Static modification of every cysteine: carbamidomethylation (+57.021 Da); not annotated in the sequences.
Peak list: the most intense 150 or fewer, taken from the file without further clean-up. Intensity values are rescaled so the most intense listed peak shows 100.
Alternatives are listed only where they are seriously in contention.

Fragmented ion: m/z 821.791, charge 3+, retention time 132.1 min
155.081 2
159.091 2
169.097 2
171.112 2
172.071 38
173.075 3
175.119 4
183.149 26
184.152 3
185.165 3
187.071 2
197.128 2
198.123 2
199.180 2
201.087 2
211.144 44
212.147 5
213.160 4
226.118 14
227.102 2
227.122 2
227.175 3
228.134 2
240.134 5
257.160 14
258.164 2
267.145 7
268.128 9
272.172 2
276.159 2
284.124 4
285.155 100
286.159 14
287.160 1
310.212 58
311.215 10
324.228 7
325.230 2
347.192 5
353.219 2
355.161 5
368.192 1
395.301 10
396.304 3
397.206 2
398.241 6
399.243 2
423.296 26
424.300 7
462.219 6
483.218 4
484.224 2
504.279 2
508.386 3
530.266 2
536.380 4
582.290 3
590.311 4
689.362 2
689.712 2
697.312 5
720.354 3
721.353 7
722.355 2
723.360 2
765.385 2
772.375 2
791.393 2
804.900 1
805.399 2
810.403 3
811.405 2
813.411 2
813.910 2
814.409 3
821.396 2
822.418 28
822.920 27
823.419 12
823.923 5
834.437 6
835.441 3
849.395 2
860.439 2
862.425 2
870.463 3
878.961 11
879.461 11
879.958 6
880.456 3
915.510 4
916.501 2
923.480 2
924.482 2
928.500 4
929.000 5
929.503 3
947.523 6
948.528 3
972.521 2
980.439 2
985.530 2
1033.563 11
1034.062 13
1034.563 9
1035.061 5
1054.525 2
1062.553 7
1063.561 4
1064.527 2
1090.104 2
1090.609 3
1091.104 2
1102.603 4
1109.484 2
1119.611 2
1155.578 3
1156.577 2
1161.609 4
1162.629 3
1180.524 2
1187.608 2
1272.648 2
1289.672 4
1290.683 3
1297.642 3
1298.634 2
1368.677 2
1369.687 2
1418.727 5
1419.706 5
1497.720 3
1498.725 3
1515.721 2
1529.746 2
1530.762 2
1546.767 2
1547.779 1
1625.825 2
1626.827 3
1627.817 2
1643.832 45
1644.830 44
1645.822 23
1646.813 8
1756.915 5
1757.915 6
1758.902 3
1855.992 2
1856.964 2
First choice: NGILPIVLPQEQVDILMKDAEK
Match probability: 65%
Alternatives: NGILPIVLPQEQVDLLMKDAEK (35%)
Mass alone cannot separate the I and L versions.
What each peak is for the leading candidate: 285.16 is b3 | 310.21 is internal-PIV | 1643.83 is y14 | 211.14 is internal-LP | 1644.83 is y14 M+1 | 172.07 is b2 | 183.15 is internal-LP-CO | 423.30 is internal-LPIV | 1645.82 is y14 M+2 | 257.16 is a3 | 286.16 is b3 M+1 | 226.12 is internal-PQ | 1034.06 is y18^2+ M+1 | 878.96 is y15^2+ | 879.46 is y15^2+ M+1 | 1033.56 is y18^2+ | 311.22 is internal-PIV M+1 | 1034.56 is y18^2+ M+2 | 268.13 is b3-NH3 | 1646.81 is y14 M+3 | 424.30 is internal-LPIV M+1 | 1062.55 is y9 | 721.35 is y6 | 324.23 is internal-ILP | 267.15 is b3-H2O | 834.44 is y7 | 398.24 is b4 | 947.52 is y8 | 462.22 is y4 | 1757.92 is y15 M+1 | 879.96 is y15^2+ M+2 | 347.19 is y3 | 1418.73 is y12 | 212.15 is internal-LP M+1 | 355.16 is internal-PQE | 697.31 is internal-PQEQVD | 929.00 is y16^2+ M+1 | 1756.92 is y15 | 1035.06 is y18^2+ M+3 | 590.31 is y5 | 1161.61 is y10 | 928.50 is y16^2+ | 1289.67 is y11 | 483.22 is internal-PQEQ | 213.16 is internal-IV | 1063.56 is y9 M+1 | 948.53 is y8 M+1 | 185.17 is internal-IV-CO | 582.29 is internal-PQEQV | 880.46 is y15^2+ M+3 | 835.44 is y7 M+1 | 929.50 is y16^2+ M+2 | 1290.68 is y11 M+1 | 1090.61 is y19^2+ M+1 | 173.08 is b2 M+1 | 1626.83 is y14-H2O M+1 | 814.41 is y14-NH3^2+ M+1 | 184.15 is internal-LP-CO M+1 | 227.18 is internal-IL | 722.36 is y6 M+1 | 1272.65 is y11-NH3 | 1091.10 is y19^2+ M+2 | 199.18 is internal-IL-CO | 1625.83 is y14-H2O | 171.11 is internal-GI | 258.16 is a3 M+1 | 1546.77 is y13 | 1855.99 is y16 | 813.91 is y14-NH3^2+ | 1090.10 is y19^2+ | 1627.82 is y14-H2O M+2 | 1529.75 is y13-NH3 | 813.41 is y14-H2O^2+ | 187.07 is internal-DA | 228.13 is internal-QV | 399.24 is b4 M+1 | 198.12 is internal-PQ-CO | 201.09 is internal-AE | 276.16 is y2 | 484.22 is internal-PQEQ M+1 | 227.12 is internal-PQ M+1 | 325.23 is internal-ILP M+1 | 723.36 is y6 M+2 | 765.39 is y13-NH3^2+ | 1547.78 is y13 M+1 | 287.16 is b3 M+2

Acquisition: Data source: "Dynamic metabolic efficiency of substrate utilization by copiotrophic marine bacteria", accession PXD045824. Organisms in this study: Alteromonas macleodii and Ruegeria pomeroyi DSS-3. Sample conditions: strain: DSS-3; material: cells; medium: glucose + acetate. Peptides were produced with trypsin as the protease. Spectrometer: Orbitrap Fusion.